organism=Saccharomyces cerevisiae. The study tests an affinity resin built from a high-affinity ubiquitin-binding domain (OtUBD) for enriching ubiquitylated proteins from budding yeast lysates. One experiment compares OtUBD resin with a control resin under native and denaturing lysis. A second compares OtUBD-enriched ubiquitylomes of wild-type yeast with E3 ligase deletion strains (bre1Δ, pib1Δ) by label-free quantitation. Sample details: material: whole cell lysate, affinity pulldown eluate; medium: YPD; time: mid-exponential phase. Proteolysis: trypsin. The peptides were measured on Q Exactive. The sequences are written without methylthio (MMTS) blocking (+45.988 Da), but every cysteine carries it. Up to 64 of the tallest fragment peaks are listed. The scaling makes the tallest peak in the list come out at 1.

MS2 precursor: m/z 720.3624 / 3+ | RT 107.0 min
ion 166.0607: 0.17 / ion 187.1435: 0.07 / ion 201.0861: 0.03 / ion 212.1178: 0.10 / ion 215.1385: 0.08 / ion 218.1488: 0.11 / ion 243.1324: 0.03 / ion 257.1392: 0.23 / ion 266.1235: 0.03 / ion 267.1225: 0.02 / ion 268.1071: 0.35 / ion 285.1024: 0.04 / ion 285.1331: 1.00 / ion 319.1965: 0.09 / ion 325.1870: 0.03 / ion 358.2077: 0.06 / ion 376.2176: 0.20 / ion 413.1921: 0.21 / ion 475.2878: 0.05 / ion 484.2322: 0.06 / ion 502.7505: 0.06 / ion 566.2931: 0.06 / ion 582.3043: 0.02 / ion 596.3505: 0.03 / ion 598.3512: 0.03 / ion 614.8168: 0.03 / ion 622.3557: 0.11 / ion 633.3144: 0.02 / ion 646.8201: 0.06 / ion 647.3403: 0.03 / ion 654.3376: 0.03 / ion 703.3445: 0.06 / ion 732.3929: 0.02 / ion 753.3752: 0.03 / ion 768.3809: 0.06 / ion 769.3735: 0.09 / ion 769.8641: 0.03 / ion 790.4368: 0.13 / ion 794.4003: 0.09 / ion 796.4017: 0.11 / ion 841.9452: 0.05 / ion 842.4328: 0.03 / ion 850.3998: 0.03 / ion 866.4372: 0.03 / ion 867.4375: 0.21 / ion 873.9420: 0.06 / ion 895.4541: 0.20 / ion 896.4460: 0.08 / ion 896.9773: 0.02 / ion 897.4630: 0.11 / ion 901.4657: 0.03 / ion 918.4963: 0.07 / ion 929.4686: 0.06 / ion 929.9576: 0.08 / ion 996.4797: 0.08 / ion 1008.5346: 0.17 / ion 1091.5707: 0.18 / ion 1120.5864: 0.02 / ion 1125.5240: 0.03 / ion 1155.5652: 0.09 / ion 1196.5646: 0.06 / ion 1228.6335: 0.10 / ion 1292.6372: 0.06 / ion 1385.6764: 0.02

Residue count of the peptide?
Its length is 20 residues.

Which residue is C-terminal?
That is lysine (K).

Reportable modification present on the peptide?
Yes. What should be reported: oxidation on M10.

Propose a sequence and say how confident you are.
FHQAGINVHM(ox)LTGDFVGTAK
Chance of being right: 99%

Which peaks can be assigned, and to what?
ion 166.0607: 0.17 unknown / ion 187.1435: 0.07 internal LT-CO / ion 201.0861: 0.03 unknown / ion 212.1178: 0.10 unknown / ion 215.1385: 0.08 internal LT / ion 218.1488: 0.11 y2 / ion 243.1324: 0.03 unknown / ion 257.1392: 0.23 a2 / ion 266.1235: 0.03 internal HQ / ion 267.1225: 0.02 b2-H2O / ion 268.1071: 0.35 unknown / ion 285.1024: 0.04 internal HM(ox) / ion 285.1331: 1.00 b2 / ion 319.1965: 0.09 y3 / ion 325.1870: 0.03 unknown / ion 358.2077: 0.06 y4-H2O / ion 376.2176: 0.20 y4 / ion 413.1921: 0.21 b3 / ion 475.2878: 0.05 y5 / ion 484.2322: 0.06 b4 / ion 502.7505: 0.06 b9++ / ion 566.2931: 0.06 unknown / ion 582.3043: 0.02 unknown / ion 596.3505: 0.03 unknown / ion 598.3512: 0.03 unknown / ion 614.8168: 0.03 y12-CH4SO++ / ion 622.3557: 0.11 y6 / ion 633.3144: 0.02 unknown / ion 646.8201: 0.06 y12++ / ion 647.3403: 0.03 unknown / ion 654.3376: 0.03 b6 / ion 703.3445: 0.06 b13-NH3++ / ion 732.3929: 0.02 unknown / ion 753.3752: 0.03 y14++ / ion 768.3809: 0.06 b7 / ion 769.3735: 0.09 b14++ / ion 769.8641: 0.03 unknown / ion 790.4368: 0.13 unknown / ion 794.4003: 0.09 y8 / ion 796.4017: 0.11 unknown / ion 841.9452: 0.05 y17-CH4SO++ / ion 842.4328: 0.03 unknown / ion 850.3998: 0.03 unknown / ion 866.4372: 0.03 unknown / ion 867.4375: 0.21 b8 / ion 873.9420: 0.06 y17++ / ion 895.4541: 0.20 y9 / ion 896.4460: 0.08 unknown / ion 896.9773: 0.02 unknown / ion 897.4630: 0.11 unknown / ion 901.4657: 0.03 unknown / ion 918.4963: 0.07 unknown / ion 929.4686: 0.06 y18-NH3++ / ion 929.9576: 0.08 unknown / ion 996.4797: 0.08 unknown / ion 1008.5346: 0.17 y10 / ion 1091.5707: 0.18 y11-CH4SO / ion 1120.5864: 0.02 unknown / ion 1125.5240: 0.03 unknown / ion 1155.5652: 0.09 y11 / ion 1196.5646: 0.06 unknown / ion 1228.6335: 0.10 y12-CH4SO / ion 1292.6372: 0.06 y12 / ion 1385.6764: 0.02 unknown

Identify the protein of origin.
Sodium/potassium exporting P-type ATPase 1 (ENA1, P13587), residues 662 to 681; the same sequence is also encoded elsewhere (other genes: 2).

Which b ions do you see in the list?
b2, b3, b4, b6, b7, b8, b9 and b14.

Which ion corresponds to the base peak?
m/z 285.1331 corresponds to b2, i.e. the first 2 residues (FH), charge 1+.